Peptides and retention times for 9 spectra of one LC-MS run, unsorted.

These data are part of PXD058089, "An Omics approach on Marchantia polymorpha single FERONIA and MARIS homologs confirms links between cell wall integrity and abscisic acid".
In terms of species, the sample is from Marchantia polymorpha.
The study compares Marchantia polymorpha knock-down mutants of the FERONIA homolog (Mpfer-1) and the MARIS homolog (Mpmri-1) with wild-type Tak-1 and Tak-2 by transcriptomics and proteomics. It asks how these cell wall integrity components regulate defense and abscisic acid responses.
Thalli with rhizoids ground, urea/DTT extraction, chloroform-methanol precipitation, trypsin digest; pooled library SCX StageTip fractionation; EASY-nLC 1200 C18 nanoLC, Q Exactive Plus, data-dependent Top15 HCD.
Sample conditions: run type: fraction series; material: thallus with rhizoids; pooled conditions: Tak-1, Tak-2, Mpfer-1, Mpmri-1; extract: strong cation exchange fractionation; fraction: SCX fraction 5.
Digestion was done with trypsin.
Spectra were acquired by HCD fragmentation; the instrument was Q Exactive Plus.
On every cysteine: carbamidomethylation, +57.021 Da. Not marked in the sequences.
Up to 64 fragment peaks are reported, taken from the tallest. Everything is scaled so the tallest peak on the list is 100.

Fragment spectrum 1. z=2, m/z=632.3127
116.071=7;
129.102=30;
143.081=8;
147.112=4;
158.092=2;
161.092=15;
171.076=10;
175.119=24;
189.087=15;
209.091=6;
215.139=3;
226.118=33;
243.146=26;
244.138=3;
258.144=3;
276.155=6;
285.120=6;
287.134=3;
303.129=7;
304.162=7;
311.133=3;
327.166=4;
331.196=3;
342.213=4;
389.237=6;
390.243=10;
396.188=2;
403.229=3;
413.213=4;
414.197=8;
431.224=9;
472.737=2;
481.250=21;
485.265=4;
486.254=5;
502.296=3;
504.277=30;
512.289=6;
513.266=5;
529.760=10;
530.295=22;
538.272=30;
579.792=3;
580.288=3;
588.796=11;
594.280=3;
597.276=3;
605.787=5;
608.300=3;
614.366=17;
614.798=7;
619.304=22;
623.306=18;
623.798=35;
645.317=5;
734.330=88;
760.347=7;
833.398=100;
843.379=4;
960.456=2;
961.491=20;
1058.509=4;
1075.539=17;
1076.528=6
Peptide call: STNKVDDTVER
Conf.: 0.99
Other candidates: -
Assigned peaks: y7 833.398, y6 734.330, prec-17^2+ 623.798, y9^2+ 538.272, y4 504.277, NK internal 243.146, y1 175.119, b5 530.295, y5 619.304, y8^2+ 481.250, y8 961.491, prec-18^2+ 623.306, y9 1075.539, b2 189.087, a2 161.092, y10^2+ 588.796, b2-18 171.076, y9-17^2+ 529.760, b4 431.224, b4-17 414.197, b7 760.347, y2 304.162, b3 303.129, b3-18 285.120, b6 645.317, b5-17 513.266, y9-17 1058.509, NKV internal 342.213, b8-18 843.379, b4-18 413.213, y2-17 287.134, a5 502.296, y3 403.229, y10-17^2+ 580.288, y10-18^2+ 579.792, y1-17 158.092, b9 960.456, y8-17^2+ 472.737
Elution time: 14.7 minutes

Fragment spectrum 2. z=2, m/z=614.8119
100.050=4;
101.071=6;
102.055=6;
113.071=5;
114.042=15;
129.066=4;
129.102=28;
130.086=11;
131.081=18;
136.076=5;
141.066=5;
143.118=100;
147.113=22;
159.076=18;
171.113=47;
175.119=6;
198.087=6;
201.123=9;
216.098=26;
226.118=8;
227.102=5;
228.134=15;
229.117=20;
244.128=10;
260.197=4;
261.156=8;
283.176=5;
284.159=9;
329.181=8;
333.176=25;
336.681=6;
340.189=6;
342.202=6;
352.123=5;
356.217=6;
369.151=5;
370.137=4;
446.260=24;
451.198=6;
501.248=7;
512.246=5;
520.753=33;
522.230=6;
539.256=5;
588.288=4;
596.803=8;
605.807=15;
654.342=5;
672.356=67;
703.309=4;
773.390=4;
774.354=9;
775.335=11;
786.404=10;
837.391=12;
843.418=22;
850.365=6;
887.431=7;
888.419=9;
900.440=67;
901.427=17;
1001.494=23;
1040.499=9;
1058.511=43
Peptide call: GLGTGGNPELGEK
Conf.: 0.99
Other candidates: -
Assigned peaks: a2 143.118, y6 672.356, y9 900.440, b2 171.113, y11 1058.511, y11-18^2+ 520.753, y1-18 129.102, GTG internal 216.098, y3 333.176, y4 446.260, y10 1001.494, y8 843.418, y1 147.113, GT internal 159.076, GT-28 internal 131.081, b3 228.134, prec-18^2+ 605.807, y1-17 130.086, y7 786.404, y11-18 1040.499, b4 329.181, y10^2+ 501.248, PEL internal 340.189, y6^2+ 336.681, GTG-18 internal 198.087, imm E 102.055, b7-18 539.256, GT-18 internal 141.066, PE internal 227.102, y6-18 654.342
Elution time: 37.9 minutes

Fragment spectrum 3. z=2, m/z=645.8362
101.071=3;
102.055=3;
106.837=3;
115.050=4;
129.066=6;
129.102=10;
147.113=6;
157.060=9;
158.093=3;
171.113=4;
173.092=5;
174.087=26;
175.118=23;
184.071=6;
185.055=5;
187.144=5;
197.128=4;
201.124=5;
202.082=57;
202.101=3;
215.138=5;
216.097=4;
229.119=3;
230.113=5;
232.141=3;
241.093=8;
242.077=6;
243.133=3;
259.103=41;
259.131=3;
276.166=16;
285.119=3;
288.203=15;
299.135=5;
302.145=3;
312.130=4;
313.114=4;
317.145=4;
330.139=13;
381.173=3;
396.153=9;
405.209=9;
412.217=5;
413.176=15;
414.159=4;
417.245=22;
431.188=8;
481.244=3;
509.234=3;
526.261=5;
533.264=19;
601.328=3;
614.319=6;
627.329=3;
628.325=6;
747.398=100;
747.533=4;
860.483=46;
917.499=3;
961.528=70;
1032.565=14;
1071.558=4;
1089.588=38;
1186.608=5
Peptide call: NSGATITIQETR
Conf.: 0.99
Other candidates: -
Assigned peaks: y6 747.398, y8 961.528, b2 202.082, y7 860.483, b3 259.103, y10 1089.588, a2 174.087, y1 175.118, y4 533.264, y2 276.166, b5-18 413.176, y9 1032.565, b4 330.139, y3 405.209, b3-18 241.093, b5 431.188, b3-17 242.077, b2-18 184.071, GA internal 129.066, TI internal 215.138, GAT internal 230.113, AT internal 173.092, b6-18 526.261, TI-28 internal 187.144, b2-17 185.055, SGA internal 216.097, b4-17 313.114, b5-17 414.159, TI-18 internal 197.128, SGAT internal 317.145, b4-18 312.130, imm Q 101.071, a4 302.145, imm E 102.055, y1-17 158.093
Elution time: 40.5 minutes

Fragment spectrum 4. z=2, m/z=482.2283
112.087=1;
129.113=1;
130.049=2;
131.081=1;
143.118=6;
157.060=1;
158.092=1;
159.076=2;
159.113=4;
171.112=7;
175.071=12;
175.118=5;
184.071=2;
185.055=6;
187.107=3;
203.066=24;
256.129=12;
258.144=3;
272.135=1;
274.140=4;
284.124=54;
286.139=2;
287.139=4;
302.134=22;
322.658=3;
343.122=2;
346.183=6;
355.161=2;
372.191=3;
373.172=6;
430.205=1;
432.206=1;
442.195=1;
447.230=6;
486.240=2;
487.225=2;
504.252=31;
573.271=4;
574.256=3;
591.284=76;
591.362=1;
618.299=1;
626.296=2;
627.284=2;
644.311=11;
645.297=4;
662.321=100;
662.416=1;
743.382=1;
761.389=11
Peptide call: DSVASGTGNR
Conf.: 0.99
Other candidates: -
Assigned peaks: y7 662.321, y6 591.284, b3-18 284.124, y5 504.252, b2 203.066, b3 302.134, a2 175.071, y7-18 644.311, y8 761.389, VA internal 171.112, y4 447.230, y3 346.183, b2-18 185.055, VA-28 internal 143.118, b4 373.172, y1 175.118, y6-18^2+ 287.139, y6-18 573.271, y7-17 645.297, a3 274.140, SV-28 internal 159.113, y6-17 574.256, y8-18^2+ 372.191, SV internal 187.107, y7-18^2+ 322.658, SVA internal 258.144, AS internal 159.076, y5-17 487.225, y5-18 486.240, b4-18 355.161, b5-18 442.195, y4-17 430.205, y1-17 158.092, y2-17 272.135, AS-28 internal 131.081, imm R-17 112.087, imm R 129.113, y8-18 743.382
Elution time: 6.1 minutes

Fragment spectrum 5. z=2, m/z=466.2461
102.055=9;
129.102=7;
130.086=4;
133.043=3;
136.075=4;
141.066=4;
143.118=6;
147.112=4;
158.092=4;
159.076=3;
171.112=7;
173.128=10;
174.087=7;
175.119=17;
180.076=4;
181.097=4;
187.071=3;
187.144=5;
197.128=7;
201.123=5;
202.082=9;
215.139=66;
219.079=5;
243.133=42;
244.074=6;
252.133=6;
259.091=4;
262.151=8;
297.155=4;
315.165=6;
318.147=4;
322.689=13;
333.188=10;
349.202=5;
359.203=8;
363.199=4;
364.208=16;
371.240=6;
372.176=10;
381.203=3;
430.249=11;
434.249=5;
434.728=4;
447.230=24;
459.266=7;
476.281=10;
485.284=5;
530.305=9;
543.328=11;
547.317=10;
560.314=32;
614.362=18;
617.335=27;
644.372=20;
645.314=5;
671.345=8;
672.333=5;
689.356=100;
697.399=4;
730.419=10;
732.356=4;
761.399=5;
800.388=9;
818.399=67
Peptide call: IEELNGTR
Conf.: 0.99
Other candidates: -
Assigned peaks: y6 689.356, y7 818.399, a2 215.139, b2 243.133, y5 560.314, y4 447.230, y1 175.119, y3 333.188, b3 372.176, y7-18 800.388, imm E 102.055, y6-18 671.345, y6-17 672.333, y1-17 158.092, GT-18 internal 141.066, EE internal 259.091, GT internal 159.076
Elution time: 24.9 minutes

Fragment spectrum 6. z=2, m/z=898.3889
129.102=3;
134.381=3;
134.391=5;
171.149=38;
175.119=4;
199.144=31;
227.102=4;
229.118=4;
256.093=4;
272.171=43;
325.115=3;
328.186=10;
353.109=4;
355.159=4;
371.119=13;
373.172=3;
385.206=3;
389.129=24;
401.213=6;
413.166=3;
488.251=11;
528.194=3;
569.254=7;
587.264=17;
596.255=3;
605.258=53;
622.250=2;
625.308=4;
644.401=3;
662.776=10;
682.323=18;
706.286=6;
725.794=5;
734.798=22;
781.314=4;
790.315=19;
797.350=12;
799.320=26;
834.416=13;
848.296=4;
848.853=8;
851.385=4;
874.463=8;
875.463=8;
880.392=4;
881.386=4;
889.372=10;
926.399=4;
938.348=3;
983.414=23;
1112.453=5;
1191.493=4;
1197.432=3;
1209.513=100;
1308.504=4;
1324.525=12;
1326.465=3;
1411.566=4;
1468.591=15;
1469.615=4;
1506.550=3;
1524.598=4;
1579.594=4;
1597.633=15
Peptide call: VVEGSDPEGEDGHSEPR
Conf.: 0.99
Other candidates: -
Assigned peaks: y11 1209.513, y11^2+ 605.258, y2 272.171, a2 171.149, b2 199.144, y15^2+ 799.320, EGSD internal 389.129, y9 983.414, y14^2+ 734.798, y15-18^2+ 790.315, y6 682.323, b6 587.264, y14 1468.591, y15 1597.633, y12 1324.525, y7 797.350, y4 488.251, y12^2+ 662.776, prec-18^2+ 889.372, b3 328.186, y16^2+ 848.853, b6-18 569.254, y13^2+ 706.286, y3 401.213, y10 1112.453, y14-18^2+ 725.794, y5 625.308, y1 175.119, y8 926.399, b15 1524.598, VE internal 229.118, PE internal 227.102, y13 1411.566, y11-18 1191.493, b4 385.206, VEGS internal 373.172, y11-18^2+ 596.255, PEGED internal 528.194, PEGE internal 413.166
Elution time: 23.8 minutes

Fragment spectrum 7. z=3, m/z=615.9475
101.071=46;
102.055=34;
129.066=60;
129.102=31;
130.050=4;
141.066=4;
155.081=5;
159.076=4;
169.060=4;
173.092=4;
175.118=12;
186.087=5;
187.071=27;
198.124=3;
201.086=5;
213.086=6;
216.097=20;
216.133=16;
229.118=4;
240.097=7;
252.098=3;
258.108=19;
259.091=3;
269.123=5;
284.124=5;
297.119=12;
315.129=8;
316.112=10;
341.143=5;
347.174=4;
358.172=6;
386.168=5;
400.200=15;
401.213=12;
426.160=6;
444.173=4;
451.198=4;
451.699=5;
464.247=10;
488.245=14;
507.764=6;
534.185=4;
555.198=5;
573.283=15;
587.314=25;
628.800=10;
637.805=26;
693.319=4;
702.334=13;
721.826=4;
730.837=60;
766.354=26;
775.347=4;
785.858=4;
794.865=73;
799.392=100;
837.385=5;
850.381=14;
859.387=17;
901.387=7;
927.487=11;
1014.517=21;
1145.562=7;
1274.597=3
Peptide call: GAEGAGEEMSKPDVSPER
Conf.: 0.99
Other candidates: -
Assigned peaks: y7 799.392, y15^2+ 794.865, b2 129.066, y13^2+ 730.837, a2 101.071, imm E 102.055, EG internal 187.071, y14^2+ 766.354, y11^2+ 637.805, y5 587.314, y9 1014.517, b3 258.108, y16^2+ 859.387, SK internal 216.133, y7^2+ 400.200, y10^2+ 573.283, y4 488.245, y16-18^2+ 850.381, y6 702.334, y1 175.118, b4-18 297.119, y3 401.213, y8 927.487, GEE internal 316.112, y8^2+ 464.247, y11-18^2+ 628.800, b4 315.129, b3-18 240.097, y10 1145.562, y9^2+ 507.764, PD internal 213.086, a5 358.172, AE internal 201.086, GAG internal 186.087, b5 386.168, AE-28 internal 173.092, MSK internal 347.174, y13-18^2+ 721.826, y12-18^2+ 693.319, EG-18 internal 169.060, EG-28 internal 159.076, y15-18^2+ 785.858, EE internal 259.091, SK-18 internal 198.124, y11 1274.597
Elution time: 37.3 minutes

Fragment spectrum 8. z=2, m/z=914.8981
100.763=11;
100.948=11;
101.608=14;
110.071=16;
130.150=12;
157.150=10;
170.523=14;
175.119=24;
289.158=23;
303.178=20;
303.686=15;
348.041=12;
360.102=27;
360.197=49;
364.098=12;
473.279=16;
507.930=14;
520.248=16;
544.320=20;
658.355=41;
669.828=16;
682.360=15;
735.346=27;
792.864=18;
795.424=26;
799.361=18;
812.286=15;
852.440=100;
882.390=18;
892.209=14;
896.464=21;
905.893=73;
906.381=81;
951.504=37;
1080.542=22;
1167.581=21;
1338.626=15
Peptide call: EDDMGNSEVGHNALGAGR
Conf.: 0.99
Other candidates: -
Assigned peaks: y9 852.440, prec-17^2+ 906.381, prec-18^2+ 905.893, y4 360.197, y7 658.355, y10 951.504, y15^2+ 735.346, b3 360.102, y8 795.424, y1 175.119, y11 1080.542, y12 1167.581, y3 303.178, y6 544.320, y16^2+ 792.864, y14^2+ 669.828, imm H 110.071, y5 473.279, y14 1338.626
Elution time: 40.2 minutes

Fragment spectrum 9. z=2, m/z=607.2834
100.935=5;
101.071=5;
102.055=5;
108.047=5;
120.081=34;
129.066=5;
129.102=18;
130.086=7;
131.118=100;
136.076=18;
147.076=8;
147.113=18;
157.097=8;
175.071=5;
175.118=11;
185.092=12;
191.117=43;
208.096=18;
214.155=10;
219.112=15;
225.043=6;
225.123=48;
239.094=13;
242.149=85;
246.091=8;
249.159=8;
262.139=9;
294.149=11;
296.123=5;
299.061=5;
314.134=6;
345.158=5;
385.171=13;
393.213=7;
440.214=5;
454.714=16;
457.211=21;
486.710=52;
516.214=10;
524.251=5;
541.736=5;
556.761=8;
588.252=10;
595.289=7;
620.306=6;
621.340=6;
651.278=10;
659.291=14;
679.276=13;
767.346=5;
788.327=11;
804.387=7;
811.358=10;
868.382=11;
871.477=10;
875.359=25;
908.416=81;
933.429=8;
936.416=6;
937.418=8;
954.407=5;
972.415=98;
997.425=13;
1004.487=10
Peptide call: LQPSEAMYM[Oxidation]K
Conf.: 0.99
Other candidates: -
Assigned peaks: y8 972.415, b2 242.149, y8-64 908.416, y8^2+ 486.710, b2-17 225.123, y7 875.359, y3 457.211, imm Y 136.076, y1 147.113, y1-18 129.102, y8-64^2+ 454.714, y5 659.291, PSEAMY internal 679.276, PSEA internal 385.171, PS internal 185.092, y2 294.149, y6 788.327, PSEAM internal 516.214, y4 588.252, a2 214.155, PS-28 internal 157.097, y3-64 393.213, y1-17 130.086, y5-64 595.289, PSE internal 314.134, y4-64 524.251, imm Q 101.071, y9-18^2+ 541.736, imm E 102.055, y8-18 954.407, PSE-18 internal 296.123
Elution time: 40.8 minutes